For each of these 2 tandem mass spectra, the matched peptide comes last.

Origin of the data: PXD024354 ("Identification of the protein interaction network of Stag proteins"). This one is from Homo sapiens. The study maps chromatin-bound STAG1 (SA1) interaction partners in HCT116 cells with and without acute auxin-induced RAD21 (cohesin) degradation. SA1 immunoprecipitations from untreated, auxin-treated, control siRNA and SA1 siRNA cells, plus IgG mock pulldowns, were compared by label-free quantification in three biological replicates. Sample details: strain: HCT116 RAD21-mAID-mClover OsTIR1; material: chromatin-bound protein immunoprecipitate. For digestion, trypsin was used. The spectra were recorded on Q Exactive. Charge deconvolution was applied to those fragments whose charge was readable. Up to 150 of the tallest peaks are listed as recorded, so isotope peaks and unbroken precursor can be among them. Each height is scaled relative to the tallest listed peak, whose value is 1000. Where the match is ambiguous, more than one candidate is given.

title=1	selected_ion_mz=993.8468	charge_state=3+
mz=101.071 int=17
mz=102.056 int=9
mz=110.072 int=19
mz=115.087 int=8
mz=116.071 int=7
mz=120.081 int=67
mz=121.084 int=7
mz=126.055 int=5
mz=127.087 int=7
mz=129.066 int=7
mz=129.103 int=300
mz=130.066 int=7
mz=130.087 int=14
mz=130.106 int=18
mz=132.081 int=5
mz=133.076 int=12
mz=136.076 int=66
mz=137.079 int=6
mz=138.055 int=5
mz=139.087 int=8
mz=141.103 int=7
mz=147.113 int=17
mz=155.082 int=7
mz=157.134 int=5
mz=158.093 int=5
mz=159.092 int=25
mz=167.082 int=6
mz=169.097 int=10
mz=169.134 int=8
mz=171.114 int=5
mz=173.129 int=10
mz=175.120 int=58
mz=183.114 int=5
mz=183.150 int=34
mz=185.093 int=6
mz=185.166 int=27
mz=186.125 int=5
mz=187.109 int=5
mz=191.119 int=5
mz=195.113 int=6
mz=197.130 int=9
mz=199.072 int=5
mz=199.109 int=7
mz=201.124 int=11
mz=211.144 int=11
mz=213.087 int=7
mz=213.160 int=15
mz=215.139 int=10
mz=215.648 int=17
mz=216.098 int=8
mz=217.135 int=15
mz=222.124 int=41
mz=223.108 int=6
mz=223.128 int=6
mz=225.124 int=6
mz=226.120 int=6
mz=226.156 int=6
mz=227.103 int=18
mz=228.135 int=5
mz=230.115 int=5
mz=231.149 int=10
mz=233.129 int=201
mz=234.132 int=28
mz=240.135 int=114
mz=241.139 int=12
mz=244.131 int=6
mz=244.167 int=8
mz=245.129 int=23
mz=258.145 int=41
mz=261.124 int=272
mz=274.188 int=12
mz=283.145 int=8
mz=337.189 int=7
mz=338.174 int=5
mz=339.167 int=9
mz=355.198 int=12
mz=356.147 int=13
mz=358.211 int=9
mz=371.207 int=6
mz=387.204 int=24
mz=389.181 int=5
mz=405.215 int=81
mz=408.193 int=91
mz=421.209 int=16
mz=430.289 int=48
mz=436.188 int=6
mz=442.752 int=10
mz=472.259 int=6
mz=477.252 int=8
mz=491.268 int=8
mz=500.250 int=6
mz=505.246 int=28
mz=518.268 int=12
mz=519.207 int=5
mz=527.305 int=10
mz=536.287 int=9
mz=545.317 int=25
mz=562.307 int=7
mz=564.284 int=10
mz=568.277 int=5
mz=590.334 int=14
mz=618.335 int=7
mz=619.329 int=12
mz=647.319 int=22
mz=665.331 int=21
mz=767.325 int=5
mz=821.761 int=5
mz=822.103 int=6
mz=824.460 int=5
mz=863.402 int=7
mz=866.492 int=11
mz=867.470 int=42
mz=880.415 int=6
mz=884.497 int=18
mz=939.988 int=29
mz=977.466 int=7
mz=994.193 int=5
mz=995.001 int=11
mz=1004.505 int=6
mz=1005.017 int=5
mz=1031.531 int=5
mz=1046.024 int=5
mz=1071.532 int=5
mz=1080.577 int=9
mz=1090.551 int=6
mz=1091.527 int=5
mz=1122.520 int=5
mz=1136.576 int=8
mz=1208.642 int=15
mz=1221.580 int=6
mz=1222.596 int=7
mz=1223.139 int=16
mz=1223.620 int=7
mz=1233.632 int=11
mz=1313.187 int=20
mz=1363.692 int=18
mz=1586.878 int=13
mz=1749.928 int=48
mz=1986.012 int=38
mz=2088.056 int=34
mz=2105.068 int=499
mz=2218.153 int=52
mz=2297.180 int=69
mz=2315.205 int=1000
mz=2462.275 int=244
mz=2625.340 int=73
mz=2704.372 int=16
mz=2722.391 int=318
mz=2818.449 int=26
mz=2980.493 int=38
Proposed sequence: EKPYFPIPEEYTFIQNVPLEDRVR - 0.99
Mods: none | Calculated mass: 2978.5178 Da | Error: +0.3 ppm | Bond coverage: 15 of 23 | From protein: Heterogeneous nuclear ribonucleoprotein U (HNRNPU, Q00839)
Explained peaks:
m/z 175.120: y1
m/z 274.188: y2
m/z 430.289: y3
m/z 215.648: y3^2
m/z 545.317: y4
m/z 884.497: y7
m/z 442.752: y7^2
m/z 1586.878: y13
m/z 1749.928: y14
m/z 939.988: y15^2
m/z 1004.505: y16^2
m/z 2105.068: y17
m/z 2218.153: y18
m/z 2315.205: y19
m/z 2462.275: y20
m/z 2625.340: y21
m/z 2722.391: y22
m/z 258.145: b2
m/z 355.198: b3
m/z 665.331: b5
m/z 158.093: y1-17
m/z 527.305: y4-18
m/z 866.492: y7-18
m/z 867.470: y7-17
m/z 1080.577: y9-17
m/z 1208.642: y10-17
m/z 2088.056: y17-17
m/z 2297.180: y19-18
m/z 1223.139: y20-17^2
m/z 2704.372: y22-18
m/z 240.135: b2-18
m/z 337.189: b3-18
m/z 338.174: b3-17
m/z 169.097: b3-18^2
m/z 500.250: b4-18
m/z 647.319: b5-18
m/z 102.056: a1
m/z 169.134: int. VP-28
m/z 183.150: int. PI-28
m/z 197.130: int. VP
m/z 199.109: int. PE-28
m/z 211.144: int. PI
m/z 217.135: int. FP-28
m/z 226.156: int. KP
m/z 227.103: int. PE
m/z 233.129: int. PY-28
m/z 245.129: int. FP
m/z 261.124: int. PY
m/z 356.147: int. PEE
m/z 358.211: int. FPI
m/z 371.207: int. DRV
m/z 408.193: int. PYF
m/z 505.246: int. PYFP
m/z 519.207: int. PEEY
m/z 536.287: int. KPYF
m/z 767.325: int. PEEYTF
m/z 101.071: imm Q
m/z 120.081: imm F
m/z 136.076: imm Y
m/z 121.084: imm F M+1
m/z 137.079: imm Y M+1
m/z 234.132: int. PY-28 M+1
m/z 241.139: b2-18 M+1

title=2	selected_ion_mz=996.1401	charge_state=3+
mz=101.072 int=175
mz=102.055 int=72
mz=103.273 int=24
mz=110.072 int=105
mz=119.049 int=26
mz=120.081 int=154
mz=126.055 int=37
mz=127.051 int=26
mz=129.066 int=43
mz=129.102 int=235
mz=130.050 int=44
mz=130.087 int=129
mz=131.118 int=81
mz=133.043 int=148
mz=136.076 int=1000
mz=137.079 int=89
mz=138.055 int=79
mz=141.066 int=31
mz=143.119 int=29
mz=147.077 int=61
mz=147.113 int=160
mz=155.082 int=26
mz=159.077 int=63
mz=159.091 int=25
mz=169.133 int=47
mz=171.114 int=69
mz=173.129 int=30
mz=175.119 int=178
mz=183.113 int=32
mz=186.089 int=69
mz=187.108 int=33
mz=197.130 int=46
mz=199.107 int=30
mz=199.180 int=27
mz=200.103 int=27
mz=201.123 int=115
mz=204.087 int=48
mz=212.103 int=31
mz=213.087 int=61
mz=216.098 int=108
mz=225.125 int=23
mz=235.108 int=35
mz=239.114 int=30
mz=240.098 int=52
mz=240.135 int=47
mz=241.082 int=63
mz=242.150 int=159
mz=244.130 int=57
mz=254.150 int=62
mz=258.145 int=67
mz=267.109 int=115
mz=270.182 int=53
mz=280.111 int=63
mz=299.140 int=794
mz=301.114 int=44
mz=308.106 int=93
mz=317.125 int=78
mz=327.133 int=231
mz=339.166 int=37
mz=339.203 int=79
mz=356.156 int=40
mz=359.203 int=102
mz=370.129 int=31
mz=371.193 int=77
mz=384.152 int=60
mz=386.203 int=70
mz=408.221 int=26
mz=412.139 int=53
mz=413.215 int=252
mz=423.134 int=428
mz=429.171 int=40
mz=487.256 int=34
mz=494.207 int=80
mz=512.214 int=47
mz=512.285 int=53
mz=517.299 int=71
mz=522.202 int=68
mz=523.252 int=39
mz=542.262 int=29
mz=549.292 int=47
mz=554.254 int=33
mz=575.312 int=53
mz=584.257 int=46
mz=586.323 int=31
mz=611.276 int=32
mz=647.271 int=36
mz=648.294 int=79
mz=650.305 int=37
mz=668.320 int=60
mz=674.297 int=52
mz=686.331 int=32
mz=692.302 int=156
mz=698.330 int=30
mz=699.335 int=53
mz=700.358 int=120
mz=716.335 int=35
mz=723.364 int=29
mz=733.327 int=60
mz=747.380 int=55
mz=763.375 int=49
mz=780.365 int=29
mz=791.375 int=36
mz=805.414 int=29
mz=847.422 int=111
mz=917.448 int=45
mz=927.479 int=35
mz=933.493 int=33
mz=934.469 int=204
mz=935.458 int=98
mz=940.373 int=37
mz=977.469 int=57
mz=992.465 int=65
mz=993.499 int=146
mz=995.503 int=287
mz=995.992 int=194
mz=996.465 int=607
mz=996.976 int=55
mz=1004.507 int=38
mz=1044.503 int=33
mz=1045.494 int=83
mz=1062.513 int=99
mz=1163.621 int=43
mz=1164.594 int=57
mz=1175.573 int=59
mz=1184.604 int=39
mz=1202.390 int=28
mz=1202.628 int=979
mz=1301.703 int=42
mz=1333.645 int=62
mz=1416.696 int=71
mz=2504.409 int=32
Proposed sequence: YYGQNGQQILSASQDGTLQSFSTVHEK - 0.90
Mods: none | Calculated mass: 2985.4104 Da | Error: -4.0 ppm | Bond coverage: 10 of 26 | From protein: WD repeat-containing protein 36 (WDR36, Q8NI36)
Explained peaks:
m/z 147.113: y1
m/z 413.215: y3
m/z 512.285: y4
m/z 700.358: y6
m/z 847.422: y7
m/z 934.469: y8
m/z 1062.513: y9
m/z 327.133: b2
m/z 384.152: b3
m/z 512.214: b4
m/z 129.102: y1-18
m/z 130.087: y1-17
m/z 258.145: y2-18
m/z 917.448: y8-17
m/z 1044.503: y9-18
m/z 1045.494: y9-17
m/z 523.252: y9-17^2
m/z 716.335: y13-17^2
m/z 780.365: y14-17^2
m/z 494.207: b4-18
m/z 299.140: a2
m/z 356.156: a3
m/z 301.114: int. QDG
m/z 101.072: imm Q
m/z 102.055: imm E
m/z 110.072: imm H
m/z 120.081: imm F
m/z 136.076: imm Y
m/z 137.079: imm Y M+1